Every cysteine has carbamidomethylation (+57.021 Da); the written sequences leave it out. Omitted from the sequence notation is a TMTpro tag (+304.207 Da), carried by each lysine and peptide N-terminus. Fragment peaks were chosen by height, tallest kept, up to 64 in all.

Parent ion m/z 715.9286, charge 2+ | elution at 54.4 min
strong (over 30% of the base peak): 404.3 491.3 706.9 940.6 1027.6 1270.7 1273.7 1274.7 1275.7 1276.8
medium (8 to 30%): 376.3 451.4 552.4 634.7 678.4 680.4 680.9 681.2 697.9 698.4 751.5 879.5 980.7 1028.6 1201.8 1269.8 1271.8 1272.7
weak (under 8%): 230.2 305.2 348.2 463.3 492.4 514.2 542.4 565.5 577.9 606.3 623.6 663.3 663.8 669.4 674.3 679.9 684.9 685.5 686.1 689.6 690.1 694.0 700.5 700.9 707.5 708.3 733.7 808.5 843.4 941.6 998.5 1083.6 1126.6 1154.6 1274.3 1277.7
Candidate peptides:
1. VSPYGATK (99%)
Mods: only the fixed ones
Elemental formula: C53[13C]14H109N11[15N]4O18
Error: +0.0 ppm
Explained intensity: 49%
Backbone bonds with an ion: 7 of 7
Peak identities:
m/z 451.4: y1+
m/z 552.4: y2+
m/z 680.4: y4+
m/z 843.4: y5+
m/z 940.6: y6+
m/z 1027.6: y7+
m/z 514.2: y7++
m/z 404.3: b1+
m/z 491.3: b2+
m/z 751.5: b4+
m/z 808.5: b5+
m/z 879.5: b6+
m/z 980.7: b7+
m/z 606.3: y3-NH3+
m/z 663.3: y4-NH3+
m/z 376.3: a1+
m/z 463.3: a2+
m/z 706.9: p-H2O++
m/z 492.4: b2+ M+1
m/z 941.6: y6+ M+1
m/z 1028.6: y7+ M+1

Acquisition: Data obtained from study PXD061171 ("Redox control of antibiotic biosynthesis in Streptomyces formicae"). The sample was obtained from Streptomyces formicae. Recorded for this sample: material: whole-cell biomass; medium: SFM agar; time: 5 days growth. The enzyme used for digestion was trypsin. Recorded with CID fragmentation (instrument: Orbitrap Eclipse). Fragment masses are of low resolution, good to about 0.5 m/z.